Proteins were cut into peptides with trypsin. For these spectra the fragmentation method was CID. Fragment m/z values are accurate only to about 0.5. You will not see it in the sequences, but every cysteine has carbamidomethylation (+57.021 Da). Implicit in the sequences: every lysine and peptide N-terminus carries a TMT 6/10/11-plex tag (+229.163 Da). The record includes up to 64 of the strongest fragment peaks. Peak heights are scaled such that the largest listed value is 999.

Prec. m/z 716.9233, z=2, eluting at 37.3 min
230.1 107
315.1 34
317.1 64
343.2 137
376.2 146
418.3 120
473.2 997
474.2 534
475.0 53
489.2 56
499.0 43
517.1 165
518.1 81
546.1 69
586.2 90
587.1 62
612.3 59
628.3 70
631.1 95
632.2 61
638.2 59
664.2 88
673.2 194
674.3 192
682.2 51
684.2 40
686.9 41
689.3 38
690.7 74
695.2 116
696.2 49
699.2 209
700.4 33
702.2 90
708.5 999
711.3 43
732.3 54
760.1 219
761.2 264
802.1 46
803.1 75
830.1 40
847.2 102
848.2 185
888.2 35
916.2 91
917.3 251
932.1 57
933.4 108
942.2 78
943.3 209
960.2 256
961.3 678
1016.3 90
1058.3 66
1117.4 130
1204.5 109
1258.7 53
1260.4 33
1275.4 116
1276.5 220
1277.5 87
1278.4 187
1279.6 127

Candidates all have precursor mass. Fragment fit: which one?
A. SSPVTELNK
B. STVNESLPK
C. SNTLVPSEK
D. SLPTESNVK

The peptide is STVNESLPK (B). b and y ions matched in the spectrum: 6 for A, 13 for B, 3 for C and 4 for D.

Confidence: 99%
Interpreted peaks: {"317.1": "b1", "376.2": "y1", "473.2": "y2", "489.2": "a3", "517.1": "b3", "586.2": "y3", "631.1": "b4", "673.2": "y4", "732.3": "a5", "760.1": "b5", "802.1": "y5", "830.1": "b6-NH3", "847.2": "b6", "916.2": "y6", "943.3": "b7-NH3", "960.2": "b7"}